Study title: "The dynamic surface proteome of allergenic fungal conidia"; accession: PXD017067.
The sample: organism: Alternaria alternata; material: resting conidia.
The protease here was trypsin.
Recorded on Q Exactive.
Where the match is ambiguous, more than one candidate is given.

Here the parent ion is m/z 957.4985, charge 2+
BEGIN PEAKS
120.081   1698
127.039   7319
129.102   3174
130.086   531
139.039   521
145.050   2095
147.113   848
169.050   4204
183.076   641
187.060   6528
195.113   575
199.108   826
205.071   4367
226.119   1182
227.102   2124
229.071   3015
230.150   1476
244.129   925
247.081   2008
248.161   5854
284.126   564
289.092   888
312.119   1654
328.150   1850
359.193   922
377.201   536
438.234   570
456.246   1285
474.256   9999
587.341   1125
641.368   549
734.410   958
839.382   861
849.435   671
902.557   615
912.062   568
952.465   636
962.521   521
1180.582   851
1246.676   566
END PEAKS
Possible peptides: {"(pyro)-QAELDKGNLLDFLPETK": "high"}
PTMs: cyclisation to pyroglutamate on the N-terminus; Molecular formula: C86H136N20O29; Calculated monoisotopic mass: 1912.9782 Da; Intensity explained: 54%; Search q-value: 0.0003; Order taken from the database: Q1-A2, L4-K6, G7-N8
What each peak is:
m/z 474.256: y_4
m/z 248.161: y_2
m/z 129.102: y_1-H2O
m/z 227.102: internal PE
m/z 328.150: internal PET
m/z 120.081: imm. F
m/z 312.119: b_3
m/z 230.150: y_2-H2O
m/z 456.246: y_4-H2O
m/z 587.341: y_5
m/z 734.410: y_6
m/z 244.129: internal DK
m/z 359.193: y_3-H2O
m/z 839.382: b_8
m/z 1180.582: b_11
m/z 147.113: y_1
m/z 199.108: internal PE-CO
m/z 849.435: y_7
m/z 183.076: b_2
m/z 952.465: b_9
m/z 1246.676: y_11
m/z 284.126: a_3
m/z 377.201: y_3
m/z 130.086: y_1-NH3
m/z 962.521: y_8